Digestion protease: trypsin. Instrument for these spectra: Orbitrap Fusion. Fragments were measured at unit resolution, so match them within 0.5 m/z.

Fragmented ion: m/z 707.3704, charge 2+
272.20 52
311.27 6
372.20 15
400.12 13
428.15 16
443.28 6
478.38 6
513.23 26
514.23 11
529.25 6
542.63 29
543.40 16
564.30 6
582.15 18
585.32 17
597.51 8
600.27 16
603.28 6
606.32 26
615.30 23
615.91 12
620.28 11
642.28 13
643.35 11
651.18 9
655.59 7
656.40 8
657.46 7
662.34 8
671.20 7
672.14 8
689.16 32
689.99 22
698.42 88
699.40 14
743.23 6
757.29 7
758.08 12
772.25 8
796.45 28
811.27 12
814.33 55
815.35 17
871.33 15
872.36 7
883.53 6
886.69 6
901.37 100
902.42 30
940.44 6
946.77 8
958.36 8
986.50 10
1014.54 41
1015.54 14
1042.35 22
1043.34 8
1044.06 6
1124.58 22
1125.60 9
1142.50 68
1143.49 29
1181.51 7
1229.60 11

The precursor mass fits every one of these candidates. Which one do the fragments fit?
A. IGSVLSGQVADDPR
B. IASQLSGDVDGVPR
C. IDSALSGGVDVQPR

The answer is B. The number of matched b and y ions is 5 for A, 20 for B and 6 for C.

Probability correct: 0.99
Peaks accounted for: 272.20 y2 or b3, 372.20 a4, 400.12 b4, 428.15 y4, 513.23 b5, 514.23 b5 isotope, 600.27 b6, 615.30 y12 2+, 642.28 y6, 698.42 prec-H2O 2+, 757.29 y7, 772.25 b8, 814.33 y8, 815.35 y8 isotope, 871.33 b9, 872.36 b9 isotope, 901.37 y9, 902.42 y9 isotope, 958.36 a10, 986.50 b10, 1014.54 y10, 1015.54 y10 isotope, 1124.58 b12-H2O or y11-H2O, 1142.50 y11, 1143.49 y11 isotope, 1229.60 y12